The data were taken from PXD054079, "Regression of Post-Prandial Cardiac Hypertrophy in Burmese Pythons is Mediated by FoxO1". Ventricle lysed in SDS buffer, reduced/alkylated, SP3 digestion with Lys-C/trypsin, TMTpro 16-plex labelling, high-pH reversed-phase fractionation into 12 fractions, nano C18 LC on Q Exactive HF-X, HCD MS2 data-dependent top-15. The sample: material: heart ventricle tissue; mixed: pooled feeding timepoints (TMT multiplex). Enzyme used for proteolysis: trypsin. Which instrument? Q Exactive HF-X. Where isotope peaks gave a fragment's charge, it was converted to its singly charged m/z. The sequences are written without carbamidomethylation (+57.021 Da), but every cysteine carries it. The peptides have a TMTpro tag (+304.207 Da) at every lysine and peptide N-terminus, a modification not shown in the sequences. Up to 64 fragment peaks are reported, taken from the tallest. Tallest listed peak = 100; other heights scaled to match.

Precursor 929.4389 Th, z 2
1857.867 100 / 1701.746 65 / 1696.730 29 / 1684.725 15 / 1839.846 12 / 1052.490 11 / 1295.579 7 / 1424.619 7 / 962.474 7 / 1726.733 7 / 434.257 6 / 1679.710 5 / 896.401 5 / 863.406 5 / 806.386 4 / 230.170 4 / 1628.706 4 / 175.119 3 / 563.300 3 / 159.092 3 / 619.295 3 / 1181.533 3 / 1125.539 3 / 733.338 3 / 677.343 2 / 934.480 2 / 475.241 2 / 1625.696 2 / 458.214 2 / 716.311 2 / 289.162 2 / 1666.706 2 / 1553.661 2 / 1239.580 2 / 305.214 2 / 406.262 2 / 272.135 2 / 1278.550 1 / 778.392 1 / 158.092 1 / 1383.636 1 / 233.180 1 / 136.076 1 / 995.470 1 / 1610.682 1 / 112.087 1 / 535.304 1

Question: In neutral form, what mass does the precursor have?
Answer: 1856.863 Da, where the mass equals 2 times (m/z − 1.00728).

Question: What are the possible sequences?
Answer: EENEGVYNGSWGGR - high, 99%

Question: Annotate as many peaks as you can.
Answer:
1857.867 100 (precursor) / 1701.746 65 (?) / 1696.730 29 (?) / 1684.725 15 (?) / 1839.846 12 (?) / 1052.490 11 (y10) / 1295.579 7 (y12) / 1424.619 7 (y13) / 962.474 7 (b6) / 1726.733 7 (?) / 434.257 6 (b1) / 1679.710 5 (?) / 896.401 5 (y8) / 863.406 5 (b5) / 806.386 4 (b4) / 230.170 4 (?) / 1628.706 4 (?) / 175.119 3 (y1) / 563.300 3 (b2) / 159.092 3 (W immonium) / 619.295 3 (y6) / 1181.533 3 (y11) / 1125.539 3 (b7) / 733.338 3 (y7) / 677.343 2 (b3) / 934.480 2 (a6) / 475.241 2 (y4) / 1625.696 2 (?) / 458.214 2 (y4-17) / 716.311 2 (y7-17) / 289.162 2 (y3) / 1666.706 2 (?) / 1553.661 2 (?) / 1239.580 2 (b8) / 305.214 2 (whole tag) / 406.262 2 (a1) / 272.135 2 (y3-17) / 1278.550 1 (y12-17) / 778.392 1 (a4) / 158.092 1 (y1-17) / 1383.636 1 (b10) / 233.180 1 (?) / 136.076 1 (Y immonium) / 995.470 1 (y9) / 1610.682 1 (?) / 112.087 1 (R-17 immonium) / 535.304 1 (a2)

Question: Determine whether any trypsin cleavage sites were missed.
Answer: Missed sites: 0.

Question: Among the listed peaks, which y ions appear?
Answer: y1, y3, y4, y6, y7, y8, y9, y10, y11, y12 and y13.